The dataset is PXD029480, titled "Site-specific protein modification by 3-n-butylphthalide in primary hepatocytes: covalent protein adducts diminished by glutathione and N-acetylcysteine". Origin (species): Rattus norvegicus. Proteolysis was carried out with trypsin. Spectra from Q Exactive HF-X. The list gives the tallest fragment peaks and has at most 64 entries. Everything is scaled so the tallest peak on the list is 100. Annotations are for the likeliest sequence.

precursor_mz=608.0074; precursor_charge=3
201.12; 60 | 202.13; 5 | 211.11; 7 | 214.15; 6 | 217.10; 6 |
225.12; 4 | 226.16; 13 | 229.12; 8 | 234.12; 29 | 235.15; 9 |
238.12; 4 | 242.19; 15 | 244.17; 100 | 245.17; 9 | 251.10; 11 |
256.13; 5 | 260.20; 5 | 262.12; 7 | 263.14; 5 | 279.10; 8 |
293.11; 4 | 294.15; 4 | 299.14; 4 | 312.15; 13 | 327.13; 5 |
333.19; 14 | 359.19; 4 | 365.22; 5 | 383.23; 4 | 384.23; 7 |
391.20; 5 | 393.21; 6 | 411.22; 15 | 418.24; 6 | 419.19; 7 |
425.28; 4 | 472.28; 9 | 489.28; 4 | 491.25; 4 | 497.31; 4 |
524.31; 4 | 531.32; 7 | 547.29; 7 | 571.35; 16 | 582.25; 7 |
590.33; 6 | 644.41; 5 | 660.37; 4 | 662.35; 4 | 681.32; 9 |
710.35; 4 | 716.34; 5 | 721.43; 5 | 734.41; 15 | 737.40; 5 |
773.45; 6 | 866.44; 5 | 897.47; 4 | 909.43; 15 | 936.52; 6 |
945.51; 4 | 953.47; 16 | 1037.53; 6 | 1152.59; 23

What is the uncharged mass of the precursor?
The expression (m/z − 1.00728) × 3 evaluates to 1821.000 Da.

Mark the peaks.
y2 244.17 | y3 359.19 | y4 472.28 | y5 571.35 | y6 734.41 | y7 897.47 | y10 1152.59 | b2 229.12 | b7 2+ 384.23 | y9-H2O 1037.53 | b2-H2O 211.11 | b3-H2O 312.15 | b4-H2O 411.22 | b5-H2O 524.31 | a2 201.12 | PSA-H2O internal 238.12 | PSA internal 256.13 | YV internal 263.14 | PSAY internal 419.19 | YVLD internal 491.25

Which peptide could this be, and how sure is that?
EVTVLKPSAYYVLDPK
Assignment confidence: 99%
Other contenders: nothing close

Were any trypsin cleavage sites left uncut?
Missed sites: 0.

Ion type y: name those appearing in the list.
y2, y3, y4, y5, y6, y7 and y10.

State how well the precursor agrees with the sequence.
By calculation the m/z is 608.0047, which means an error of +4.4 ppm.

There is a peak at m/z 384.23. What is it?
That's b7 2+ at m/z 384.23, in other words the first 7 residues (EVTVLKP), charge 2+.